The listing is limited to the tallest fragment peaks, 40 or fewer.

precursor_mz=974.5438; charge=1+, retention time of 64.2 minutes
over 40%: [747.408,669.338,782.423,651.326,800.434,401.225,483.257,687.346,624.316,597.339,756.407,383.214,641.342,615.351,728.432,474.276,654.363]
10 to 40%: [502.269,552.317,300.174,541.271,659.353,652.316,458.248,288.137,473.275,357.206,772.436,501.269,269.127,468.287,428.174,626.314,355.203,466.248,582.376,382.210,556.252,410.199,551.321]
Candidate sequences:
- GQTLTWLGV, probability 90%
Mods: none
Chemical formula: C45H71N11O13
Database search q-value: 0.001
Precursor neutral mass: 973.537 Da
Ion assignments: b_6-H2O 669.338, b_7-H2O 782.423, b_7 800.434, LTW internal 401.225, b_5-H2O 483.257, b_6 687.346, LTW-H2O internal 383.214, y_4 474.276, TLTW internal 502.269, a_6 659.353, a_5 473.275, a_7 772.436, b_5 501.269, b_4-H2O 382.210

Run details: The sample derives from Homo sapiens. The study asks how interferon-alpha changes the HLA class I peptide repertoire presented by pancreatic beta cells, relevant to type 1 diabetes. This dataset holds the validation arm: HLA-I-bound peptides eluted from untreated primary human islet preparations from two non-diabetic donors, each injected twice. The sample: material: pancreatic islets; clinical group: non-diabetic donor; treatment: none (untreated); extract: HLA class I-bound peptides (W6/32 immunoprecipitation). No digest: the peptides were measured without adding a protease. Spectra from timsTOF SCP.